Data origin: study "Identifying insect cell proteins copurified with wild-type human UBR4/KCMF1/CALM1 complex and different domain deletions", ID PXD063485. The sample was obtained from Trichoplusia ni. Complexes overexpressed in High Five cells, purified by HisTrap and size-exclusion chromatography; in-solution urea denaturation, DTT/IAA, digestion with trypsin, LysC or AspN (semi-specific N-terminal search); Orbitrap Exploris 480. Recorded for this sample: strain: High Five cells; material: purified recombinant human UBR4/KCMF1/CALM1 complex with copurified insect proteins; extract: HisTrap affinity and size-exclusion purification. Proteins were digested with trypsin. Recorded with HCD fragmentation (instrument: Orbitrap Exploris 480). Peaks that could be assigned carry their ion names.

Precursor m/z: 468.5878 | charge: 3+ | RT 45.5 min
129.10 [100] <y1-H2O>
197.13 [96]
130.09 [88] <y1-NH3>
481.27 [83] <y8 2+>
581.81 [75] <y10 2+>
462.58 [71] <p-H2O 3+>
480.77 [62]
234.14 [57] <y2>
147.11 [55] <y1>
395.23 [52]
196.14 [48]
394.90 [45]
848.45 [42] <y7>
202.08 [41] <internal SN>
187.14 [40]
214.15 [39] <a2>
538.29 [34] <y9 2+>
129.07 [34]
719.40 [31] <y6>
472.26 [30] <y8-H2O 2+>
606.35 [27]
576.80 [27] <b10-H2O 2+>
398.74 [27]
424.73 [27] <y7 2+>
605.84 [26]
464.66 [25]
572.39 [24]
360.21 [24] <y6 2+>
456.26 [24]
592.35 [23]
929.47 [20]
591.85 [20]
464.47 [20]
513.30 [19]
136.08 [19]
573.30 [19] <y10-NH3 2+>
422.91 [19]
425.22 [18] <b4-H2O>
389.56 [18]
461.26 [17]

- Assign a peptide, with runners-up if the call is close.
  QISNIESRIESK (prob. 0.99)

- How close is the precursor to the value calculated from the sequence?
  The calculated m/z equals 468.5878; accordingly, the error equals 0.0 ppm.

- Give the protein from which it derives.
  Structural maintenance of chromosomes protein (LOC113502179, A0A7E5WFC3), residues 926 to 937.

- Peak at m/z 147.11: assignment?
  m/z 147.11 is identified as y1, representing the last residue (K), charge 1+.

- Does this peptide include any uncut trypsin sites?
  1 missed, following R8.